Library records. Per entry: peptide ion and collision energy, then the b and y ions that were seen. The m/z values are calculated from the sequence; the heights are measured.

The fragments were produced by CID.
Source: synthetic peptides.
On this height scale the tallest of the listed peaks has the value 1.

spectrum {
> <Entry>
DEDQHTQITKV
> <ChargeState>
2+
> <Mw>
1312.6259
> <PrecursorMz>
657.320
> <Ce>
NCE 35
mz	relative abundance	Ion
245.077	0.160	b2+
246.181	0.320	y2+
313.114	0.020	b5++
345.213	0.010	y6++
347.229	0.410	y3+
360.104	0.140	b3+
413.743	0.030	y7++
427.667	0.050	b7++
460.313	0.520	y4+
477.772	0.040	y8++
484.209	0.050	b8++
488.162	0.070	b4+
535.285	0.600	y9++
588.372	0.360	y5+
598.781	0.290	b10++
599.807	0.590	y10++
625.221	0.810	b5+
689.419	0.420	y6+
726.269	0.210	b6+
826.478	0.420	y7+
854.328	0.330	b7+
954.537	0.060	y8+
967.412	1.000	b8+
1068.459	0.730	b9+
1069.564	0.500	y9+
1196.554	0.010	b10+
1198.606	0.020	y10+
}

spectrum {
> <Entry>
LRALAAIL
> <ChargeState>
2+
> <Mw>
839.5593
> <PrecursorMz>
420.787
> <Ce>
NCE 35
mz	relative abundance	Ion
132.102	0.220	y1+
227.660	0.010	b4++
245.186	0.130	y2+
298.698	0.050	b6++
316.223	0.080	y3+
341.230	0.300	b3+
355.240	0.640	b7++
364.245	0.360	y7++
454.314	0.010	b4+
500.344	0.020	y5+
525.351	0.150	b5+
596.388	0.340	b6+
709.472	1.000	b7+
727.482	0.010	y7+
}

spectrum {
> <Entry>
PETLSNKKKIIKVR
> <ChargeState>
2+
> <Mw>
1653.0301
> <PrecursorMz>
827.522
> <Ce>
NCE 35
mz	relative abundance	Ion
274.187	0.020	y2+
328.150	0.070	b3+
402.282	0.060	y3+
441.234	0.050	b4+
506.871	0.010	y8++
515.366	0.140	y4+
607.409	0.120	y10++
626.885	0.030	b11++
628.450	0.270	y5+
642.309	0.040	b6+
663.951	0.160	y11++
690.932	0.030	b12++
714.475	1.000	y12++
740.466	0.100	b13++
756.545	0.520	y6+
770.404	0.260	b7+
778.996	0.440	y13++
884.640	0.450	y7+
898.499	0.100	b8+
1012.735	0.280	y8+
1026.594	0.120	b9+
1126.778	0.200	y9+
1139.678	0.120	b10+
1213.810	0.370	y10+
1252.762	0.140	b11+
1326.894	0.040	y11+
1380.857	0.040	b12+
1427.942	0.010	y12+
1479.926	0.120	b13+
}

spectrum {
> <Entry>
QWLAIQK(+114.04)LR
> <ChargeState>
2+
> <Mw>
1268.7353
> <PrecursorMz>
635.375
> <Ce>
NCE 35
mz	relative abundance	Ion
288.203	0.140	y2+
315.145	0.130	b2+
329.703	0.010	y4++
386.245	0.040	y5++
421.764	0.070	y6++
428.229	0.170	b3+
478.306	0.170	y7++
491.777	0.010	b7++
499.266	0.090	b4+
530.341	0.350	y3+
548.319	0.030	b8++
571.346	0.070	y8++
612.350	0.160	b5+
658.399	1.000	y4+
740.409	0.040	b6+
771.484	0.560	y5+
842.521	0.540	y6+
955.605	0.310	y7+
982.547	0.030	b7+
1095.631	0.080	b8+
}

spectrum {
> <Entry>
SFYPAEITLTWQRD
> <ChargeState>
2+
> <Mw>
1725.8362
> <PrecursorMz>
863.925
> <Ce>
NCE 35
mz	relative abundance	Ion
290.146	0.040	y2+
398.171	0.080	b3+
418.204	0.090	y3+
566.261	0.020	b5+
604.284	0.340	y4+
616.817	0.010	y10++
665.344	1.000	y11++
695.304	0.100	b6+
705.331	0.500	y5+
746.875	0.990	y12++
797.407	0.280	b13++
808.388	0.270	b7+
818.416	0.210	y6+
820.409	0.030	y13++
909.435	0.080	b8+
919.463	0.420	y7+
1022.519	0.140	b9+
1032.547	0.210	y8+
1123.567	0.120	b10+
1161.590	0.090	y9+
1232.627	0.040	y10+
1309.646	0.040	b11+
1329.680	0.570	y11+
1437.705	0.050	b12+
1492.743	0.030	y12+
}

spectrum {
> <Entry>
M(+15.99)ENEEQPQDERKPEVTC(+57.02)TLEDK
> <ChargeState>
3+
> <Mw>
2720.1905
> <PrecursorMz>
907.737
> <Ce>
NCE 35
mz	relative abundance	Ion
262.140	0.021	y2+
277.085	0.011	b2+
391.182	0.053	y3+
483.234	0.011	y8++
504.266	0.032	y4+
520.171	0.074	b4+
596.282	0.032	y10++
605.314	0.021	y5+
649.213	0.117	b5+
660.329	0.043	y11++
738.380	0.266	y12++
765.345	0.053	y6+
777.272	0.170	b6+
802.901	0.575	y13++
860.415	0.128	y14++
866.392	0.149	y7+
874.325	0.096	b7+
878.876	0.032	b14++
924.444	0.021	y15++
928.410	0.011	b15++
965.461	0.117	y8+
972.970	1.000	y16++
978.934	0.021	b16++
1002.383	0.021	b8+
1037.000	0.149	y17++
1058.949	0.011	b17++
1101.521	0.277	y18++
1109.473	0.021	b18++
1117.410	0.085	b9+
1166.042	0.160	y19++
1191.556	0.255	y10+
1223.064	0.170	y20++
1230.536	0.223	b20++
1246.453	0.053	b10+
1288.050	0.266	b21++
1319.651	0.021	y11+
1402.554	0.021	b11+
1530.649	0.021	b12+
1604.795	0.021	y13+
}

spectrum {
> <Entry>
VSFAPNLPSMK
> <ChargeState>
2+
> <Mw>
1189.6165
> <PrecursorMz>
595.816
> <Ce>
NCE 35
mz	relative abundance	Ion
187.108	0.030	b2+
334.176	0.100	b3+
393.713	0.160	y7++
405.213	0.310	b4+
429.231	0.020	y8++
462.238	0.270	y4+
502.765	0.330	y9++
546.281	0.040	y10++
575.322	0.010	y5+
689.365	0.020	y6+
729.393	0.140	b7+
786.418	1.000	y7+
857.455	0.200	y8+
1004.523	0.170	y9+
1044.518	0.030	b10+
1091.555	0.020	y10+
}

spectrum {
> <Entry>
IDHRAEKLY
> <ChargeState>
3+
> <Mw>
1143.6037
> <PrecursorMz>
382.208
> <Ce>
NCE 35
mz	relative abundance	Ion
182.081	0.120	y1+
229.118	0.150	b2+
261.643	0.020	b4++
295.165	0.050	y2+
297.161	0.010	b5++
312.174	0.020	y5++
361.683	0.040	b6++
366.177	0.180	b3+
390.224	0.050	y6++
423.260	0.030	y3+
425.730	0.210	b7++
458.754	1.000	y7++
482.272	0.280	b8++
516.267	0.810	y8++
522.278	0.030	b4+
623.340	0.020	y5+
}

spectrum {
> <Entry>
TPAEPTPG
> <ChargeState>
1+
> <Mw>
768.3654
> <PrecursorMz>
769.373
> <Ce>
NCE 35
mz	relative abundance	Ion
270.145	0.050	b3+
274.140	0.050	y3+
371.193	0.540	y4+
399.187	0.600	b4+
496.240	0.060	b5+
500.235	0.060	y5+
571.272	0.040	y6+
597.288	1.000	b6+
668.325	0.060	y7+
694.341	0.030	b7+
}

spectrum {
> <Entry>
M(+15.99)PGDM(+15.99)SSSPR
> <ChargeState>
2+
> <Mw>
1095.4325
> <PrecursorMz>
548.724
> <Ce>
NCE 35
mz	relative abundance	Ion
245.095	0.308	b2+
272.172	0.692	y2+
359.204	0.692	y3+
417.144	0.231	b4+
426.679	0.077	y8++
446.236	0.539	y4+
475.206	0.385	y9++
533.268	0.539	y5+
680.303	0.461	y6+
738.243	0.154	b7+
795.330	0.308	y7+
825.275	0.154	b8+
852.352	1.000	y8+
949.404	0.231	y9+
}